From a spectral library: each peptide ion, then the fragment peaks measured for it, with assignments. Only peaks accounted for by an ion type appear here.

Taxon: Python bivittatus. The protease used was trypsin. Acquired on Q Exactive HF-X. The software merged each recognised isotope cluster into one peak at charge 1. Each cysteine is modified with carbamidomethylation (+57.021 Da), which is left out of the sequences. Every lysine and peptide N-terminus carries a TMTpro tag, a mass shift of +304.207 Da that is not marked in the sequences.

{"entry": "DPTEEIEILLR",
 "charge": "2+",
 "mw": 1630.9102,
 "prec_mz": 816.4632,
 "ms2": {"175.119": [15, "y1"],"305.214": [6, "intact tag"],"420.241": [42, "b1"],"457.193": [2, "int(PTEE)"],"514.371": [10, "y4"],"590.347": [6, "a3"],"699.321": [4, "int(PTEEIE)"],"747.384": [4, "b4"],"756.498": [7, "y6"],"876.428": [10, "b5"],"885.539": [5, "y7"],"989.510": [6, "b6"],"1118.554": [13, "b7"],"1194.672": [4, "y10-H2O"],"1212.683": [100, "y10"],"1231.637": [4, "b8"],"1631.917": [95, "parent"]}}
Match confidence: confident, 99%

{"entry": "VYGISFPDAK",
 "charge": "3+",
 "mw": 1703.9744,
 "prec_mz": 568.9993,
 "ms2": {"120.081": [100, "imm(F)"],"136.076": [9, "imm(Y)"],"185.092": [14, "int(PD-CO)"],"213.087": [29, "int(PD)"],"284.124": [5, "int(PDA)"],"305.215": [17, "intact tag"],"376.288": [10, "a1"],"404.283": [48, "b1"],"451.320": [44, "y1"],"522.357": [60, "y2"],"567.346": [35, "b2"],"624.368": [67, "b3"],"637.384": [53, "y3"],"709.457": [10, "a4"],"716.426": [8, "y4-H2O"],"734.437": [90, "y4"],"737.452": [27, "b4"],"796.488": [5, "a5"],"806.474": [56, "b5-H2O"],"824.484": [40, "b5"]}}
Match confidence: confident, 99%

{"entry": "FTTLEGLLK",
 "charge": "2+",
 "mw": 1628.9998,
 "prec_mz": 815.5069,
 "ms2": {"120.081": [24, "imm(F)"],"305.214": [38, "intact tag"],"424.288": [11, "a1"],"451.320": [100, "y1"],"452.283": [29, "b1"],"553.331": [11, "b2"],"564.404": [32, "y2"],"654.377": [17, "b3"],"677.488": [8, "y3"],"734.509": [29, "y4"],"767.462": [14, "b4"],"806.500": [7, "parent-H2O²⁺"],"863.552": [16, "y5"],"896.505": [30, "b5"],"953.526": [30, "b6"],"976.634": [12, "y6"],"1038.613": [7, "a7"],"1066.610": [33, "b7"],"1077.681": [7, "y7"],"1178.730": [10, "y8"],"1179.691": [17, "b8"]}}
Match confidence: confident, 99%

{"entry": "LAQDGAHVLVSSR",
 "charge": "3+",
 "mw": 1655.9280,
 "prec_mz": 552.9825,
 "ms2": {"110.072": [100, "imm(H)"],"112.087": [4, "imm(R-NH3)"],"158.092": [7, "y1-NH3"],"175.119": [27, "y1"],"209.140": [7, "int(HV-CO)"],"213.160": [3, "int(VL)"],"237.135": [6, "int(HV)"],"266.125": [5, "int(GAH)"],"305.215": [14, "intact tag"],"332.157": [5, "y3-NH3"],"349.183": [6, "y3"],"390.304": [4, "a1"],"418.299": [16, "b1"],"448.252": [10, "y4"],"489.336": [11, "b2"],"561.336": [38, "y5"],"617.395": [6, "b3"],"660.404": [30, "y6"],"732.422": [10, "b4"],"789.444": [12, "b5"],"797.463": [16, "y7"],"832.486": [8, "a6"],"860.481": [25, "b6"],"925.524": [8, "y9"],"969.544": [8, "a7"],"997.538": [14, "b7"],"1040.548": [6, "y10"],"1168.613": [4, "y11"],"1239.643": [8, "y12"]}}
Match confidence: confident, 99%